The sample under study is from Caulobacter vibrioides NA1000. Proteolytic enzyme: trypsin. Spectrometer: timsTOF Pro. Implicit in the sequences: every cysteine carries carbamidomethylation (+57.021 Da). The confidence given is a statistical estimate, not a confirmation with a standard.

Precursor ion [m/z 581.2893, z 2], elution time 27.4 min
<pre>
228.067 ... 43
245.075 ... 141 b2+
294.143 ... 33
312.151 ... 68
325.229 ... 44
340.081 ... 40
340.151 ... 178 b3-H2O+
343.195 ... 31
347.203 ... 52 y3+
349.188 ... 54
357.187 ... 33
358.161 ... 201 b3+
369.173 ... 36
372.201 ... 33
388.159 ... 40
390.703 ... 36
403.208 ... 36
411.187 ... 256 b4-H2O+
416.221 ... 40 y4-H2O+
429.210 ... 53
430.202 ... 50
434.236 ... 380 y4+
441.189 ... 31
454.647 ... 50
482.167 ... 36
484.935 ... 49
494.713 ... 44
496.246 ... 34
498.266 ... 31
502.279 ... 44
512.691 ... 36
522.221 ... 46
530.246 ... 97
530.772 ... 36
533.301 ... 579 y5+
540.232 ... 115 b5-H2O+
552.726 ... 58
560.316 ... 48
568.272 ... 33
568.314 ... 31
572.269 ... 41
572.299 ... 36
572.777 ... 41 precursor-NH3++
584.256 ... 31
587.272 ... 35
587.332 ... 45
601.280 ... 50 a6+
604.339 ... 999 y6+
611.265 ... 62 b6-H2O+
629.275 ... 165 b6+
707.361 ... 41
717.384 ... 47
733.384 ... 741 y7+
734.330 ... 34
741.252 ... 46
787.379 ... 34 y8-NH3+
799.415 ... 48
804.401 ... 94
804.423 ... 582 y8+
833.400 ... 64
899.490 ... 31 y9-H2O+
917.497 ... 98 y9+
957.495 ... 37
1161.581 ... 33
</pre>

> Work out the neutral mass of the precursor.
1160.564 Da, the result of (m/z minus 1.00728) times 2.

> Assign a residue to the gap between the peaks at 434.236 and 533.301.
The two peaks differ by 99.065; this matches valine (V), residue mass 99.068.

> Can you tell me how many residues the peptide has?
Residues: 11.

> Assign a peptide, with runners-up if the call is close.
EDLAEAVSTAR
Certainty: almost certain